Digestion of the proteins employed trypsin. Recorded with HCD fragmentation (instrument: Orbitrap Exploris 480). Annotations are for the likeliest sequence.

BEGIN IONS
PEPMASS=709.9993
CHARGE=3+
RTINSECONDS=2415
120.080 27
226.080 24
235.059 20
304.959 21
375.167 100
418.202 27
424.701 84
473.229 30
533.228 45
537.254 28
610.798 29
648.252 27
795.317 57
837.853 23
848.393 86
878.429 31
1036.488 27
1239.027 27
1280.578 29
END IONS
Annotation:
y4	418.202
y5	533.228
y6	648.252
y7	795.317
y11	1280.578
b4	537.254
b6(2+)	375.167
b7	848.393
b7(2+)	424.701
b8(2+)	473.229
b10(2+)	610.798
imm F	120.080
Possible peptides:
#1 RQDHPDVPFQLFDN[+0.9840]GGER [0.99]
Modified residues: deamidation on N14 | Molecular formula: C92H134N28O31 | Calculated mass: 2126.9770 Da | Error: -0.4 ppm | Explained intensity: 77% | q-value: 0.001 | Observed mass: 2126.976 Da | Residues the ladder does not order: R1-H4, P5-D6, F9-Q10, G15-R18